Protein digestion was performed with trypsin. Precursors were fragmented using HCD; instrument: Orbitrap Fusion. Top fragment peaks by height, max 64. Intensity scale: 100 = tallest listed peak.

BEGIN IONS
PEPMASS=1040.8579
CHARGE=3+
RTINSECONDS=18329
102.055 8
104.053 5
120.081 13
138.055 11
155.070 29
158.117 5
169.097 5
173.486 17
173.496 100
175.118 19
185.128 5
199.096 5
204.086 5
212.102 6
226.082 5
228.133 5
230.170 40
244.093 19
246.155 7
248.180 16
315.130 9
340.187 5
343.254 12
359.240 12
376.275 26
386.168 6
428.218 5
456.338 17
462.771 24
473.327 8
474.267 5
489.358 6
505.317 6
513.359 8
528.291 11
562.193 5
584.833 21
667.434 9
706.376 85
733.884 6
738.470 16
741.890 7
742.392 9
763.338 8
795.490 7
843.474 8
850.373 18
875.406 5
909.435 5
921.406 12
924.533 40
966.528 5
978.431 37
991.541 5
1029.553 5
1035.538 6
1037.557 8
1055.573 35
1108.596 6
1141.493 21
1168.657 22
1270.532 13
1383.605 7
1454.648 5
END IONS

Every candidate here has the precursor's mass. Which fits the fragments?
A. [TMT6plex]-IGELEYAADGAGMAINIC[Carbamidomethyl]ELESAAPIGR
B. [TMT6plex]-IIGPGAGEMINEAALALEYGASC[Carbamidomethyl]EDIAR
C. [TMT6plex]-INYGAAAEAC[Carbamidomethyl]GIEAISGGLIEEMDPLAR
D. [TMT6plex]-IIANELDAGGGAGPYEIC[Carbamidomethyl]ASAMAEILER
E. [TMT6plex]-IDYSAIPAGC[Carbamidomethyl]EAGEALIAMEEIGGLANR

Answer: B ([TMT6plex]-IIGPGAGEMINEAALALEYGASC[Carbamidomethyl]EDIAR). Compare the matched b and y ions: 2 for A, 21 for B, 4 for C, 3 for D and 2 for E.

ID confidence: 99%
What each peak is:
  175.118 y1
  246.155 y2
  359.240 y3
  474.267 y4
  763.338 y6
  850.373 y7
  921.406 y8
  978.431 y9
  1141.493 y10
  1270.532 y11
  1383.605 y12
  1454.648 y13
  343.254 b1
  456.338 b2
  513.359 b3
  667.434 b5
  738.470 b6
  795.490 b7
  924.533 b8
  1055.573 b9
  1168.657 b10
  1037.557 b9-18
  212.102 int(GPG)
  315.130 int(NEA)
  386.168 int(NEAA)
  102.055 Imm-E
  104.053 Imm-M
  230.170 tag ion